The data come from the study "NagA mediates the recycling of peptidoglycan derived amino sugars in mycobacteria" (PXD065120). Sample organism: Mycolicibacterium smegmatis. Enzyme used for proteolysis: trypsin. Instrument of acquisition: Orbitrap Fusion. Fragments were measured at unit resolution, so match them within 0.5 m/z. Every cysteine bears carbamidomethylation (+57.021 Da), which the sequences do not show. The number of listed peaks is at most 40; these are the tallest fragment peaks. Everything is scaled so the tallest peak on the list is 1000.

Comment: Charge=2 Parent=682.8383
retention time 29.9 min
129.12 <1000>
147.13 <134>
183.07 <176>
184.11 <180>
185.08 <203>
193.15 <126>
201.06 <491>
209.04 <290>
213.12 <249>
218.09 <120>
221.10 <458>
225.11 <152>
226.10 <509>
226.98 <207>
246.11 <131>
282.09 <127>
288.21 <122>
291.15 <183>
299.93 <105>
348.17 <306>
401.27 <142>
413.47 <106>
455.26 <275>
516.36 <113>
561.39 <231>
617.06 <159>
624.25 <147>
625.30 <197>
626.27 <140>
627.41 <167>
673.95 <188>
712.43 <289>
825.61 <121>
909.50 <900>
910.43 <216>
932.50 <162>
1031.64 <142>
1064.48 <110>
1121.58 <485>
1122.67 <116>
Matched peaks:
mz,ion
147.13,y1 +K
291.15,y3 +SG
348.17,y4 +G
624.25,y6 +YI
909.50,y9 +PST
455.26,y9++
1121.58,y11 +PD
561.39,y11++
625.30,y12++ +K
129.12,y1-H2O
226.10,b2-H2O
673.95,precursor-H2O++
910.43,y9 isotope
1122.67,y11 isotope
Top candidate: DKPDPSTYIGSGK
Assignment confidence: 99%
Modified residues: none
Formula: C59H93N15O22
Monoisotopic mass: 1363.6620 Da
Precursor mass error: +0.1 ppm
Intensity explained: 51%
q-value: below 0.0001
Protein: GTPase HflX (hflX, A0QVY1)
Position in protein: 90-102
Species: Mycolicibacterium smegmatis
Residues the ladder does not order: P3-D4, P5-T7, Y8-I9, S11-G12